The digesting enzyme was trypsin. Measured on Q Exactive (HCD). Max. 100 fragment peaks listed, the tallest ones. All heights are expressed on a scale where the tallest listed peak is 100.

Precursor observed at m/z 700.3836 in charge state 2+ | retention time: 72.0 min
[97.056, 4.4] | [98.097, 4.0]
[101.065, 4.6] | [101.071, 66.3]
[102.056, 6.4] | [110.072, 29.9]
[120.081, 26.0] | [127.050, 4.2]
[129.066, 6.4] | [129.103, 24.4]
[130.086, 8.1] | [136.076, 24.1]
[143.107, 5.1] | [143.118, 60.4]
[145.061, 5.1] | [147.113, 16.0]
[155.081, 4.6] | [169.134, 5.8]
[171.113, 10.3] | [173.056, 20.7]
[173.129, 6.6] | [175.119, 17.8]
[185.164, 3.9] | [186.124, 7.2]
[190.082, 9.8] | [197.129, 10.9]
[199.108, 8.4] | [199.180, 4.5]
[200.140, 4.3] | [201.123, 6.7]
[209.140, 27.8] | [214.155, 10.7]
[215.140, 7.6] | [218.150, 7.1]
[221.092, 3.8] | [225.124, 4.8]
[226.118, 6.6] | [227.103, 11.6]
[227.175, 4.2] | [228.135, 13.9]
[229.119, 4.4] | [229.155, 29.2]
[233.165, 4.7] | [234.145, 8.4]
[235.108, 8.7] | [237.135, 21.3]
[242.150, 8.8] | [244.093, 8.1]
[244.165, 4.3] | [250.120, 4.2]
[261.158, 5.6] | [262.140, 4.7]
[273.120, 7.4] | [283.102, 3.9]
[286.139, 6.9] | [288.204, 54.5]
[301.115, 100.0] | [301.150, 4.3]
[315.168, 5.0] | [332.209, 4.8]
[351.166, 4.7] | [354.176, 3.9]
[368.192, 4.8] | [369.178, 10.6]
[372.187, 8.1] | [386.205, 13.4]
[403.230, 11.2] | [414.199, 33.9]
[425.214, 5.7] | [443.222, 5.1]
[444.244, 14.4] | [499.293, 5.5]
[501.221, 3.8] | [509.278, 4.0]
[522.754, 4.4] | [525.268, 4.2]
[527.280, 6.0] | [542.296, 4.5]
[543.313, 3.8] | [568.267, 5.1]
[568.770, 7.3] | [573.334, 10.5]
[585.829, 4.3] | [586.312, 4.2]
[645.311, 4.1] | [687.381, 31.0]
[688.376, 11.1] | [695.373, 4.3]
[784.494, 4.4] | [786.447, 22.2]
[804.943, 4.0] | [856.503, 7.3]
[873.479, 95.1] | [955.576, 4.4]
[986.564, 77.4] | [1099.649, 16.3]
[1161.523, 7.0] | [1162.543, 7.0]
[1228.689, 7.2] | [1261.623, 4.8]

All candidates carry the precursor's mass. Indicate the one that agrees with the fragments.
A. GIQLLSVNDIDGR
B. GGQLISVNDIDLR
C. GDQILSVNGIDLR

GDQILSVNGIDLR, candidate C. Matched b and y ions stand at 2 for A, 3 for B and 13 for C.

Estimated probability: 99%
Fragment matches:
| m/z | ion |
|---|---|
| 101.071 | immonium Q |
| 143.118 | internal GI-CO |
| 145.061 | a2 |
| 171.113 | internal GI |
| 173.056 | b2 |
| 173.129 | internal LS-CO |
| 175.119 | y1 |
| 199.180 | internal IL-CO |
| 201.123 | internal LS |
| 214.155 | internal QI-CO |
| 227.175 | internal IL |
| 229.119 | internal ID |
| 242.150 | internal QI |
| 244.093 | internal DQ |
| 273.120 | a3 |
| 283.102 | b3-H2O |
| 286.139 | internal GID |
| 288.204 | y2 |
| 301.115 | b3 |
| 301.150 | internal SVN |
| 386.205 | y3-NH3 |
| 403.230 | y3 |
| 414.199 | b4 |
| 499.293 | y4-NH3 |
| 509.278 | b5-H2O |
| 527.280 | b5 |
| 573.334 | y5 |
| 687.381 | y6 |
| 695.373 | b7-H2O |
| 786.447 | y7 |
| 873.479 | y8 |
| 986.564 | y9 |
| 1099.649 | y10 |